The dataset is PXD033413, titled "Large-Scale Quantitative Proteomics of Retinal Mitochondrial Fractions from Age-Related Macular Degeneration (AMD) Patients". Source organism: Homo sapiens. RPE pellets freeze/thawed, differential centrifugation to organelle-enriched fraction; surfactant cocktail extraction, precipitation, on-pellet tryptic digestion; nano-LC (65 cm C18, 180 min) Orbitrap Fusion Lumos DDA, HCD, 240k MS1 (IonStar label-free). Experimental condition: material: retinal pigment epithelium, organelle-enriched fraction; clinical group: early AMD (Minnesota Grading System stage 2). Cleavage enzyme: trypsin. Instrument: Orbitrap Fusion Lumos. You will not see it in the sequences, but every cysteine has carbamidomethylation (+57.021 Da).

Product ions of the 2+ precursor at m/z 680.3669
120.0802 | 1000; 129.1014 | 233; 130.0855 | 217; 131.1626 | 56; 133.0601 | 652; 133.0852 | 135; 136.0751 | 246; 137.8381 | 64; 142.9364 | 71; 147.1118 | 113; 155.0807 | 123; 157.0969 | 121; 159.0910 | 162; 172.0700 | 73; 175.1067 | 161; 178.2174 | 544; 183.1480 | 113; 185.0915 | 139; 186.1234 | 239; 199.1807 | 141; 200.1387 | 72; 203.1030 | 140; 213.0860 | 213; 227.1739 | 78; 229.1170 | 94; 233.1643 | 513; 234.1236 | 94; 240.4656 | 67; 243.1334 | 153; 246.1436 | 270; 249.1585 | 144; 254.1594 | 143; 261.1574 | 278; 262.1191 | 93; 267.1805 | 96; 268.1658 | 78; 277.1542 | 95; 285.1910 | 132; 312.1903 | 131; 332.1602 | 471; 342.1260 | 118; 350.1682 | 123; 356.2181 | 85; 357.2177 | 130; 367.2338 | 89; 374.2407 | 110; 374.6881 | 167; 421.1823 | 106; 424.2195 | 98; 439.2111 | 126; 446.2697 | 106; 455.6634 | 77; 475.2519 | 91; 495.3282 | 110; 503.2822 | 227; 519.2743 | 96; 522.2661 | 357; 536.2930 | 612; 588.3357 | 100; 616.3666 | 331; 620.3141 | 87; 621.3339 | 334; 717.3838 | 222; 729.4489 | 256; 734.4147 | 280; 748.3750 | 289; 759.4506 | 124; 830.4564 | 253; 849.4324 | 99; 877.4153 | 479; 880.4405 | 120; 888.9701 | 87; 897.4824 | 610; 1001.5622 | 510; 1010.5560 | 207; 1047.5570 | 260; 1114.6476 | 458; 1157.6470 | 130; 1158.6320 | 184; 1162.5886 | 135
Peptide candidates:
#1 TTFLYLVNFNK (99%)
Calculated mass: 1358.7234 Da
Share of listed intensity explained: 34%
Protein: Cell surface hyaluronidase CEMIP2 (CEMIP2, Q9UHN6)
Location: 1055-1065
Organism: Homo sapiens
Neutral mass: 1358.719 Da
Residues the ladder does not order: N8-F9
Peak identities:
y1 147.1118
y2 261.1574
y4 522.2661
y5 621.3339
y6 734.4147
y7 897.4824
y8 1010.5560
y9 1157.6470
b2 203.1030
b3 350.1682
y1-H2O 129.1014
y1-NH3 130.0855
y6-NH3 717.3838
y7-NH3 880.4405
b2-H2O 185.0915
b3-H2O 332.1602
a2 175.1067
int FLY 424.2195
immonium F 120.0802
immonium Y 136.0751